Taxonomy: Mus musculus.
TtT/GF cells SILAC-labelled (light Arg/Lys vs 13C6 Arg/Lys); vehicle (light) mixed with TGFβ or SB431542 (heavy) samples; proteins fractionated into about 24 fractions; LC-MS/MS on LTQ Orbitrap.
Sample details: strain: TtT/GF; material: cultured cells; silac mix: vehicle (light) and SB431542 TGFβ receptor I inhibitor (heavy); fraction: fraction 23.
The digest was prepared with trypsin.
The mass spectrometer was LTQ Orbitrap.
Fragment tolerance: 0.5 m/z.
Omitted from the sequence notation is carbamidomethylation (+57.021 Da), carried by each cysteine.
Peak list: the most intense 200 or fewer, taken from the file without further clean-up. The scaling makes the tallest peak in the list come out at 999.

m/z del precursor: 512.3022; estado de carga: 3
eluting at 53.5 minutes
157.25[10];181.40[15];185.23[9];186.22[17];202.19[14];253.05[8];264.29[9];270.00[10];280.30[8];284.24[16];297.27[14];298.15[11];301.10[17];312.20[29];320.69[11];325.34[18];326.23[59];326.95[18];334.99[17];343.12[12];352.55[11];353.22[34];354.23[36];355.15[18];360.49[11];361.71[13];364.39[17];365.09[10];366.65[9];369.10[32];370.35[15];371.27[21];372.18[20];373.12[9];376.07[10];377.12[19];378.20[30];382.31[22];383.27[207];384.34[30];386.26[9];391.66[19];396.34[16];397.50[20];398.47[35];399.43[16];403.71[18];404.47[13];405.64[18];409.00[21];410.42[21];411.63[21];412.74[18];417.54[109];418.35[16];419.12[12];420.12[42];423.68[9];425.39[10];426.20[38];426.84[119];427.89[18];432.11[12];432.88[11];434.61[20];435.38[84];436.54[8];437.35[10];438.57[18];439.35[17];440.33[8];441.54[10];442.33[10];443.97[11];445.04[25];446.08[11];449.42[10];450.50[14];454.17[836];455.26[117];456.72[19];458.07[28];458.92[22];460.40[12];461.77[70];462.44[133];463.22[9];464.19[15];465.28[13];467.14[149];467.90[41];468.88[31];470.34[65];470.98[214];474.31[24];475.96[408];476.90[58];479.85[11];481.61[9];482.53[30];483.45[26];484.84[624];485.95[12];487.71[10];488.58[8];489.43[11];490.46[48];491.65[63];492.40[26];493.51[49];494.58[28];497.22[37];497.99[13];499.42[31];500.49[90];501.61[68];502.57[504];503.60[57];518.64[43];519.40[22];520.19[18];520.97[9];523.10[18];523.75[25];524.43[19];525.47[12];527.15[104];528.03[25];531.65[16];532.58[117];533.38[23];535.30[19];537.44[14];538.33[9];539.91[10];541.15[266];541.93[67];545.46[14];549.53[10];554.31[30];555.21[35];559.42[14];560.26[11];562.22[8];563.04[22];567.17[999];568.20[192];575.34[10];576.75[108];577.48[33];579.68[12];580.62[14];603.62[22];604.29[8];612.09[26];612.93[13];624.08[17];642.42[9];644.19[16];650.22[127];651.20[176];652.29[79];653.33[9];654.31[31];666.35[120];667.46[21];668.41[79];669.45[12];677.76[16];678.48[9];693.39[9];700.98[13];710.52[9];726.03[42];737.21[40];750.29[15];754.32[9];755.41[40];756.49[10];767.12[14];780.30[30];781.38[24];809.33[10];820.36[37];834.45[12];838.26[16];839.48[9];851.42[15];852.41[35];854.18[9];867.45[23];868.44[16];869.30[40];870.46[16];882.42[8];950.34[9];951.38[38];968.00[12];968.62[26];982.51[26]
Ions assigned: 312.20 y2, 383.27 y3, 454.17 y4, 567.17 y5, 666.35 y6, 780.30 y7, 867.45 y8, 426.20 b3, 668.41 b5, 755.41 b6, 378.20 b6++, 435.38 b7++, 484.84 b8++, 541.15 b9++, 576.75 b10++, 475.96 b8-H2O++, 532.58 b9-H2O++ or b9-NH3++, 384.34 y3 isotope, 455.26 y4 isotope, 568.20 y5 isotope, 667.46 y6 isotope, 669.45 b5 isotope, 756.49 b6 isotope
Match: K(+6)R(+6)EELSNVLAAMR(+6)
Conf.: 99%
Formula: C45[13C]18H113N21O20S | Error: +3.4 ppm | Matched intensity: 46% | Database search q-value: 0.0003 | Measured neutral mass: 1533.885 Da